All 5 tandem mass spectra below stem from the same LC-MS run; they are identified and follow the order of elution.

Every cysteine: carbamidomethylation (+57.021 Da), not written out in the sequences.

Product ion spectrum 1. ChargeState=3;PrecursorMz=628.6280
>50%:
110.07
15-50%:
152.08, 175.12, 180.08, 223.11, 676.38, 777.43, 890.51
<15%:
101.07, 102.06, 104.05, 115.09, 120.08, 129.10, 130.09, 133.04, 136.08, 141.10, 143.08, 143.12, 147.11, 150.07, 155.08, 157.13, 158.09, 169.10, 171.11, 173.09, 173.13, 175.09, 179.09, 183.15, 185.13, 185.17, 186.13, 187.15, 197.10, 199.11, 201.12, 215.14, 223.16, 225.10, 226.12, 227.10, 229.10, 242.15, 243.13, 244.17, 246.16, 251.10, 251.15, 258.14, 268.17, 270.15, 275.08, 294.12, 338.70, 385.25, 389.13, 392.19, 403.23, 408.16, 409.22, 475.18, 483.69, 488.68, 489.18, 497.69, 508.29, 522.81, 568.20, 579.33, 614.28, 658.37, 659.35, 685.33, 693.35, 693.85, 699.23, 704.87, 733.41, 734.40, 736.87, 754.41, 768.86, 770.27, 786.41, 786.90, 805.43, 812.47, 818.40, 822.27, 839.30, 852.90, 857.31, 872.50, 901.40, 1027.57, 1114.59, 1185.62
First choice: [Acetyl]-HNNCMASHLTPAVYAR
Conf.: very high, 99%
Elemental formula: C79H122N26O24S2
Mass error: +2.9 ppm
Cleavages seen: 15 of 15
Source protein: Creatine kinase U-type, mitochondrial (CKMT1A, P12532)
Order taken from the database: none
Peak labels: immonium M 104.05, immonium H 110.07, immonium C(cam) 133.04, immonium Y 136.08, int PA-CO 141.10, int AV-CO 143.12, a1 152.08, y1-NH3 158.09, int PA 169.10, int AV 171.11, y1 175.12, b1 180.08, int LT-CO 187.15, int SH-CO 197.10, int TP 199.11, int LT 215.14, int HL-CO 223.16, int SH 225.10, int NN 229.10, y2 246.16, int HL 251.15, int PAV 268.17, int TPA 270.15, int NC 275.08, b2 294.12, y6^2 338.70, int NNC 389.13, y3-NH3 392.19, b3 408.16, y3 409.22, b8-H2O^2 488.68, b8^2 497.69, y4 508.29, b4 568.20, y5 579.33, y6-NH3 659.35, y6 676.38, b5 699.23, b6 770.27, y7 777.43, b7-H2O 839.30, y15^2 852.90, b7 857.31, y8-H2O 872.50, y8 890.51, y9 1027.57

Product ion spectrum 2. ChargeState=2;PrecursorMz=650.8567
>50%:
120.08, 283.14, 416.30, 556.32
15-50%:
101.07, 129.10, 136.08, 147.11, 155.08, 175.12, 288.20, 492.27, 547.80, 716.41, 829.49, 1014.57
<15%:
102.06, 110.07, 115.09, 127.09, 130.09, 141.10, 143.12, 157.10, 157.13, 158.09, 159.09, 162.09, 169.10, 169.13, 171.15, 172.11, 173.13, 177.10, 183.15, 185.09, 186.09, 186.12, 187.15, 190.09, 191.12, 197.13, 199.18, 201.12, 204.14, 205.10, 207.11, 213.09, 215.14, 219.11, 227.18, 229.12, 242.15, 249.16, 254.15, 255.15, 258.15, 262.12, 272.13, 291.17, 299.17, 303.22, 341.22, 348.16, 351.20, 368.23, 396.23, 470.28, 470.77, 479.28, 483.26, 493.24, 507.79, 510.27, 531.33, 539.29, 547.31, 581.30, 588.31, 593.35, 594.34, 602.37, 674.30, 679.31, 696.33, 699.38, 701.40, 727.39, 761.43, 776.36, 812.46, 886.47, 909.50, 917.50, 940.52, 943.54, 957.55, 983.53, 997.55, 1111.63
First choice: [Acetyl]-FPGQLNADLRK
Conf.: very high, 99%
Elemental formula: C58H93N17O17
Mass error: +4.1 ppm
Cleavages seen: 10 of 10
Order taken from the database: none
Peak labels: immonium Q 101.07, immonium F 120.08, int PG-CO 127.09, y1-H2O 129.10, y1-NH3 130.09, y1 147.11, int PG 155.08, int GQ-CO 158.09, a1 162.09, int GQ 186.09, b1 190.09, int DL-CO 201.12, int DL 229.12, int QL 242.15, int PGQ 283.14, int GQL 299.17, y2 303.22, int PGQL 396.23, y3 416.30, y8-H2O^2 470.28, y8-NH3^2 470.77, y8^2 479.28, y9^2 507.79, int PGQLN 510.27, y4 531.33, y10-H2O^2 547.31, y10-NH3^2 547.80, y10^2 556.32, y5 602.37, y6-NH3 699.38, y6 716.41, y7-NH3 812.46, y7 829.49, y8-NH3 940.52, y8 957.55, y9-NH3 997.55, y9 1014.57, y10 1111.63

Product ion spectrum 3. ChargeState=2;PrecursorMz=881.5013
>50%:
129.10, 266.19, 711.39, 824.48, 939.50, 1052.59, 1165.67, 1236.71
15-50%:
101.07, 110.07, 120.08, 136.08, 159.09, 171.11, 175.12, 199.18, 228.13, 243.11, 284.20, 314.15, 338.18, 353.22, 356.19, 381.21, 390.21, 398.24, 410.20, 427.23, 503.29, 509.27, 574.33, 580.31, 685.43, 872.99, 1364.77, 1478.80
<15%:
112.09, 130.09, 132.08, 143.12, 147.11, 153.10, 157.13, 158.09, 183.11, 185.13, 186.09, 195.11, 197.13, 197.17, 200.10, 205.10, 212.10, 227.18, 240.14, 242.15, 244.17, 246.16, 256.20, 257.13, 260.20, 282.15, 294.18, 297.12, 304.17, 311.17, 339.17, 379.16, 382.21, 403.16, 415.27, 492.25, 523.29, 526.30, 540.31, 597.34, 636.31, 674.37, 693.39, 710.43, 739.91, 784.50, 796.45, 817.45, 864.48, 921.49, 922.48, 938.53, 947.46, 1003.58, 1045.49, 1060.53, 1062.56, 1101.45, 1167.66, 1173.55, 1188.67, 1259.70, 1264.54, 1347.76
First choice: [Acetyl]-KLNQALLDLHALGSAR
Conf.: very high, 99%
Elemental formula: C77H132N24O23
Mass error: -0.9 ppm
Cleavages seen: 14 of 15
Source protein: Ferritin light chain (FTL, P02792)
Order taken from the database: G13-S14
Peak labels: immonium Q 101.07, immonium H 110.07, immonium R-NH3 112.09, a1 143.12, int AL-CO 157.13, y1-NH3 158.09, b1 171.11, y1 175.12, int AL 185.13, int LL-CO 199.18, int QA 200.10, int LL 227.18, int LN 228.13, int ALG 242.15, int NQ 243.11, y2 246.16, a2 256.20, b2-H2O 266.19, b2 284.20, int NQA 314.15, int LNQ 356.19, b3-NH3 381.21, y4 390.21, b3 398.24, int LNQA 427.23, y5 503.29, b4-NH3 509.27, b4 526.30, y6 574.33, b5-NH3 580.31, b5 597.34, y13-NH3^2 674.37, b6-NH3 693.39, b6 710.43, y7 711.39, y14^2 739.91, y15^2 796.45, y8 824.48, prec-NH3^2 872.99, y9-NH3 922.48, b8 938.53, y9 939.50, y10 1052.59, y11 1165.67, b10 1188.67, y12 1236.71, b11 1259.70, y13 1364.77, y14 1478.80

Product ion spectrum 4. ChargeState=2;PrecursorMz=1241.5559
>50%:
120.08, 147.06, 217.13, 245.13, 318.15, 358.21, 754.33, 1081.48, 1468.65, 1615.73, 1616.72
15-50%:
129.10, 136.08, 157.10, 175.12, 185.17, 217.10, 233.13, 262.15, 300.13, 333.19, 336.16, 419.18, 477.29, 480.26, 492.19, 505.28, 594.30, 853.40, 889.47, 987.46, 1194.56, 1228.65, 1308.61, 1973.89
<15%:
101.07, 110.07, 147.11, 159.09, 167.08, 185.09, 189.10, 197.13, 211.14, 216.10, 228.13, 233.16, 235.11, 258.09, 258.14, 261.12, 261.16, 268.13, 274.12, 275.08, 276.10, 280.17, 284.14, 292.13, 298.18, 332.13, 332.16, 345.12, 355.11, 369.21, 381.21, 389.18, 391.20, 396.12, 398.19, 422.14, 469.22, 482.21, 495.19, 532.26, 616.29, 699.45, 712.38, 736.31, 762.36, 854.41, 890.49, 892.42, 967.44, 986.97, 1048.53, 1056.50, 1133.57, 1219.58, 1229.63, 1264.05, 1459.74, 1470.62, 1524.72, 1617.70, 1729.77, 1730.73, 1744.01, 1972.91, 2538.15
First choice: [Carbamyl]-FSTMPFLFCNINNVCNFASR
Conf.: very high, 98%
Elemental formula: C109H160N30O31S3
Mass error: -2.2 ppm
Cleavages seen: 14 of 19
Source protein: Collagen alpha-1(IV) chain (COL4A1, P02462)
Order taken from the database: F1-M4, P5-F6, V14-C15
Peak labels: immonium F 120.08, y1 175.12, y2-NH3 245.13, y2 262.15, y3 333.19, int PFL 358.21, y4 480.26, b4-H2O 492.19, int PFLF 505.28, y5 594.30, b6-H2O 736.31, b6 754.33, y7 853.40, y8 967.44, y16^2 986.97, y9 1081.48, y10 1194.56, y11 1308.61, y12 1468.65, y13 1615.73, y13 isotope 1616.72, y16 1972.91

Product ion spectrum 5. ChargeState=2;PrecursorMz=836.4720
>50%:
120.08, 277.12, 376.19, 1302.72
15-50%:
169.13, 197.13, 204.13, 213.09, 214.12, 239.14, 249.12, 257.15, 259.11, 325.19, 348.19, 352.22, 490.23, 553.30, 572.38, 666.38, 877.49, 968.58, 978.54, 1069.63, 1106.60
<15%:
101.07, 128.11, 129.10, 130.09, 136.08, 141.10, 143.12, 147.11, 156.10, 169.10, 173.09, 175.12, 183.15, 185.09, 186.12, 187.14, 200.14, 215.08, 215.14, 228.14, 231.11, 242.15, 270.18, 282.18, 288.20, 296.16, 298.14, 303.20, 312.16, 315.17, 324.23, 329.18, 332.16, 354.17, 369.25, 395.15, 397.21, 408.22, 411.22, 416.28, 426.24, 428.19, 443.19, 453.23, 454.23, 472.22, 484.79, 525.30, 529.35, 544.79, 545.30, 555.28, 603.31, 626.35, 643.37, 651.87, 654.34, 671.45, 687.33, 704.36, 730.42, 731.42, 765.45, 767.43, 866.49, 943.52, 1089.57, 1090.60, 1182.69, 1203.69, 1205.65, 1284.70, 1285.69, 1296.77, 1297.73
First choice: [Acetyl]-ITIPVQTFSNLQIR
Conf.: very high, 99%
Elemental formula: C76H126N20O22
Mass error: -3.7 ppm
Cleavages seen: 10 of 13
Source protein: Glial fibrillary acidic protein (GFAP, P14136)
Order taken from the database: P4-V5, S9-N10, L11-Q12
Peak labels: immonium Q 101.07, immonium F 120.08, a1 128.11, b1 156.10, y1 175.12, b2-H2O 239.14, b2 257.15, y2 288.20, int SNL 315.17, int PVQ 325.19, int VQT 329.18, b3-H2O 352.22, int PVQT 426.24, y4 529.35, y9-H2O^2 544.79, y9-H2O^2 isotope 545.30, y11^2 651.87, y6 730.42, y7 877.49, y8 978.54, y9-NH3 1089.57, y9 1106.60, y11-H2O 1284.70, y11-NH3 1285.69, y11 1302.72

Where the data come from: Species sampled: Homo sapiens. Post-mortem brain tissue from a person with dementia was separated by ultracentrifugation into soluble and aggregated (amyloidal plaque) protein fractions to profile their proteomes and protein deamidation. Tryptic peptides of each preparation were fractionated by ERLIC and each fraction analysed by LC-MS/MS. Recorded for this sample: run type: fraction series; material: post-mortem brain tissue; clinical group: dementia; fraction: ERLIC fraction 04. Protein cleavage by trypsin. Fragmentation mode: HCD.